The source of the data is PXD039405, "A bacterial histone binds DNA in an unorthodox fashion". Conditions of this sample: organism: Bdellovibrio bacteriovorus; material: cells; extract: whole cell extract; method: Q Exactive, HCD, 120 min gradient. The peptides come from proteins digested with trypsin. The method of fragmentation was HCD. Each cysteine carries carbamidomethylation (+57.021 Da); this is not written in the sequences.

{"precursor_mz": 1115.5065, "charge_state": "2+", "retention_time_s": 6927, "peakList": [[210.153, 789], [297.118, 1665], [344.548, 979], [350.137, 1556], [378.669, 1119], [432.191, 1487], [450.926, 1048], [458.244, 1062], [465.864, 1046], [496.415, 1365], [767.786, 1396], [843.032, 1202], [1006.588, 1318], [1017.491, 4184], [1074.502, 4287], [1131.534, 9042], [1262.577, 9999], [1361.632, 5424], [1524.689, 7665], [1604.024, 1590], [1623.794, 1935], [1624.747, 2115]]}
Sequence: EQGYEVYVMGGPGEETLSER
Probability correct: 90%
Modifications: none; Monoisotopic mass: 2228.9896 Da; Precursor mass error: +4.0 ppm; Matched intensity: 73%; Cleavages seen: 7 of 19; Protein's organism: Bdellovibrio bacteriovorus; Residues whose order the peaks leave open: E1-E5, P12-R20
Fragment matches: 1017.491 y9, 1074.502 y10, 1131.534 y11, 1262.577 y12, 1361.632 y13, 1524.689 y14, 1623.794 y15, 297.118 b3-H2O, 350.137 int. GYE